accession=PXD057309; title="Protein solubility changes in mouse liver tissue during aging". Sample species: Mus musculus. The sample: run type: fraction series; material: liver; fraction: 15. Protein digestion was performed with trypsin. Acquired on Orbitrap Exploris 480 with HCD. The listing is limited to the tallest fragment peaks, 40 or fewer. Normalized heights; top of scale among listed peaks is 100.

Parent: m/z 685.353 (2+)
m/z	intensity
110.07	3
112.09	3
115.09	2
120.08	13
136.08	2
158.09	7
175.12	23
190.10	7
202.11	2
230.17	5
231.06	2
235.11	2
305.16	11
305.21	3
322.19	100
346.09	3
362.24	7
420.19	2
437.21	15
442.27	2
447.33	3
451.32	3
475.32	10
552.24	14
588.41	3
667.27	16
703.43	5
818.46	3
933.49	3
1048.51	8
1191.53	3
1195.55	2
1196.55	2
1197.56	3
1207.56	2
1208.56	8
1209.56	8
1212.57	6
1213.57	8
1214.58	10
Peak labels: 175.12 y1, 322.19 y2, 437.21 y3, 552.24 y4, 667.27 y5, 362.24 b1, 475.32 b2, 588.41 b3, 703.43 b4, 818.46 b5, 933.49 b6, 1048.51 b7, 158.09 y1-17, 305.16 y2-17, 420.19 y3-17, 447.33 a2, 231.06 DD internal, 346.09 DDD internal, 112.09 immonium R-17, 120.08 immonium F, 305.21 whole tag
Likeliest peptide: [+304.2071]-GIIDDDDFR 0.99
Mods: a TMTpro tag on the N-terminus
Explained intensity: 76%
Cleavages seen: 8 of 8
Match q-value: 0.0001
Source protein: Terminal uridylyltransferase 7 (Tut7, Q5BLK4)
Protein positions: 17-25
Neutral mass: 1368.691 Da
Order not shown by the fragments: none